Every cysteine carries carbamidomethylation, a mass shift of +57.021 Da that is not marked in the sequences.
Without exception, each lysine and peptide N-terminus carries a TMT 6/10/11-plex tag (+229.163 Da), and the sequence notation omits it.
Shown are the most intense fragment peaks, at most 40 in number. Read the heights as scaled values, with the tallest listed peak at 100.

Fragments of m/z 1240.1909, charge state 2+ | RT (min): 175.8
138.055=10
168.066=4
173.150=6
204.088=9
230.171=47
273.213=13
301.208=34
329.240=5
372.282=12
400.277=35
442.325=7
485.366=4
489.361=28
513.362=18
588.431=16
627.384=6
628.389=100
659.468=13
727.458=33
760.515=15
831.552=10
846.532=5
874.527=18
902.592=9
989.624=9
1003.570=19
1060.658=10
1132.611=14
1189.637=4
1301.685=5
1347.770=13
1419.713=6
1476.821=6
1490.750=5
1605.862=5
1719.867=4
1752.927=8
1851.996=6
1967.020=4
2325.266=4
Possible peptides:
* AVLDVFEEGTEASAATAVKI (99%)
Modified residues: only the fixed ones
Monoisotopic mass: 2478.3623 Da
Error: +2.0 ppm
Bonds covered: 17 of 19
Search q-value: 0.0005
Order taken from the database: T10-E11, K19-I20
What each peak is:
- 489.361: y2
- 588.431: y3
- 659.468: y4
- 760.515: y5
- 831.552: y6
- 902.592: y7
- 989.624: y8
- 1060.658: y9
- 1347.770: y12
- 1476.821: y13
- 1605.862: y14
- 1752.927: y15
- 1851.996: y16
- 1967.020: y17
- 301.208: b1
- 400.277: b2
- 513.362: b3
- 628.389: b4
- 727.458: b5
- 874.527: b6
- 1003.570: b7
- 1132.611: b8
- 1189.637: b9
- 1419.713: b11
- 1490.750: b12
- 1719.867: b15
- 273.213: a1
- 372.282: a2
- 485.366: a3
- 846.532: a6
- 230.171: intact tag

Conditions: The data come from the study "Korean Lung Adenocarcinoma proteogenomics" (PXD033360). The specimen is from Homo sapiens. Protein cleavage by trypsin. MS/MS on Q Exactive, fragmentation by HCD.